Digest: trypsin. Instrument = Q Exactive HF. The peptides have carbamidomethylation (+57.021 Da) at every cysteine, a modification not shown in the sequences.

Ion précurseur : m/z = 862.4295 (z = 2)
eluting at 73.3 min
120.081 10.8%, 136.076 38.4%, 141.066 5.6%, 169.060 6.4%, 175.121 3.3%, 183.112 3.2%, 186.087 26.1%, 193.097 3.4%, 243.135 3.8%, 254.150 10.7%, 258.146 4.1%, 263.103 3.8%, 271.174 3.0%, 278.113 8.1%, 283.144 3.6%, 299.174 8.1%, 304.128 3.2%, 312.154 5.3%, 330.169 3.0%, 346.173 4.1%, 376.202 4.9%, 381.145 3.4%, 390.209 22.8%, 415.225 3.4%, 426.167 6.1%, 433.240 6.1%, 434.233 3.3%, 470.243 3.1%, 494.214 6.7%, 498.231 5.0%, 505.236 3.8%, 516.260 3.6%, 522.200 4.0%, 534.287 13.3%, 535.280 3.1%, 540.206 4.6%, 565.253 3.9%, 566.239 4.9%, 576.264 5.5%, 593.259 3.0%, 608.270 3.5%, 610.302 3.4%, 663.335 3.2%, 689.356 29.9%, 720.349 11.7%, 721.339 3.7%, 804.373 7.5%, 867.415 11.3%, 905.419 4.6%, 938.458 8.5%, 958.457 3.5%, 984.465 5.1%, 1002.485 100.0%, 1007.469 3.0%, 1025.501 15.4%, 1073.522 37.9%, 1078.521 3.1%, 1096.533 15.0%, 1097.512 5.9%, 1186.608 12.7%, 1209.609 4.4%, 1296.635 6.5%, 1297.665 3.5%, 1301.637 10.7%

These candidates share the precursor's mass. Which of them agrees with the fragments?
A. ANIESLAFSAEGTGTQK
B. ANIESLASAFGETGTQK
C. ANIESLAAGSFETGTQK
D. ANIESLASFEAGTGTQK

Answer: B
How many b and y ions match? 9 for A, 12 for B, 9 for C and 9 for D.

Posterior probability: 0.99
Ions assigned:
* 186.09 = b2
* 1025.50 = y10
* 1096.53 = y11
* 534.29 = y5
* 720.35 = y7
* 867.42 = y8
* 120.08 = immonium F
* 938.46 = y9
* 299.17 = b3
* 1296.64 = y13
* 169.06 = b2-NH3
* 433.24 = y4
* 1209.61 = y12
* 258.15 = y2-NH3
* 415.23 = y4-H2O
* 663.34 = y6
* 1078.52 = y11-H2O
* 271.17 = a3
* 1007.47 = y10-H2O
Probable second peptide in the scan: GGYFDLAPTDLADNTR, charge 2, m/z 863.40; its peaks: b3 278.11, y3 390.21, y4 505.24, b5 540.21, y6 689.36, y9 1002.49, y10 1073.52, y11 1186.61, y12 1301.64